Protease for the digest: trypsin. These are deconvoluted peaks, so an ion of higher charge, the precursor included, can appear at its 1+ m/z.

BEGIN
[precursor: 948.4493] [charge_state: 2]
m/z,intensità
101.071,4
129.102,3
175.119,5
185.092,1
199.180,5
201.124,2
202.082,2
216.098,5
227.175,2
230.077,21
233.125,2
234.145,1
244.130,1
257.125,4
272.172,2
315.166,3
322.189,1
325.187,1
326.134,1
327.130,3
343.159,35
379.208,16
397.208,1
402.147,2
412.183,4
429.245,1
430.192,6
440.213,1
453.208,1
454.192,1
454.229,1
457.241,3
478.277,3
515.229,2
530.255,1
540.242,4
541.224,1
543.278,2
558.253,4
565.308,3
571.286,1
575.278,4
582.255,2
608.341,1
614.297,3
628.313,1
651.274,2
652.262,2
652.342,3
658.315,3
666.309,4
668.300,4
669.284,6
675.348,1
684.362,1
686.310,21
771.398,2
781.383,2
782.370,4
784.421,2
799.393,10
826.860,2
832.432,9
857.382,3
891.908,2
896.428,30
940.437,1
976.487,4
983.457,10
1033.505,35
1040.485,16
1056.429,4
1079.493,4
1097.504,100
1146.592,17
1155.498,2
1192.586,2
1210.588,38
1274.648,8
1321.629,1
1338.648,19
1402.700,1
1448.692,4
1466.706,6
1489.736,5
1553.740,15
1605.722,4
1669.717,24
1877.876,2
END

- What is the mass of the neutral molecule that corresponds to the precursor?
  Multiplying (m/z − 1.00728) by 2 gives a neutral mass of 1894.884 Da.

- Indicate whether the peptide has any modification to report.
  Yes. Modification(s): oxidation on M12.

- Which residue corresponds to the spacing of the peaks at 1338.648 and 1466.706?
  The observed gap, 128.058, agrees with the residue mass of glutamine (Q), 128.059.

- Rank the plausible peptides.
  {"NDISQQIGGSPM[+15.9949]SSVGFR": "99%"}

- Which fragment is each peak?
  101.071  Imm-Q
175.119  y1
185.092  int SP
201.124  int IS
202.082  a2
216.098  int SQ
230.077  b2
244.130  int SVG
257.125  int QQ
315.166  a3
322.189  y2
326.134  b3-NH3
343.159  b3
379.208  y3
412.183  b4-H2O
430.192  b4
457.241  int ISQQ
478.277  y4
530.255  a5
540.242  b5-H2O
541.224  b5-NH3
558.253  b5
565.308  y5
652.342  y6
658.315  a6
668.300  b6-H2O
669.284  b6-NH3
686.310  b6
771.398  a7
781.383  b7-H2O
782.370  b7-NH3
799.393  b7
832.432  y8-CH4SO
896.428  y8
976.487  y10-CH4SO
983.457  y9
1033.505  y11-CH4SO
1040.485  y10
1146.592  y12-CH4SO
1192.586  y12-H2O
1210.588  y12
1274.648  y13-CH4SO
1321.629  y13-NH3
1338.648  y13
1402.700  y14-CH4SO
1448.692  y14-H2O
1466.706  y14
1489.736  y15-CH4SO
1553.740  y15

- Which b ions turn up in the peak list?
  b2, b3, b4, b5, b6 and b7.

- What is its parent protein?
  AT-hook motif nuclear-localized protein (LOC104215176, A0A1U7VLL0, Nicotiana sylvestris), residues 259 to 276 (shared; other genes: 1).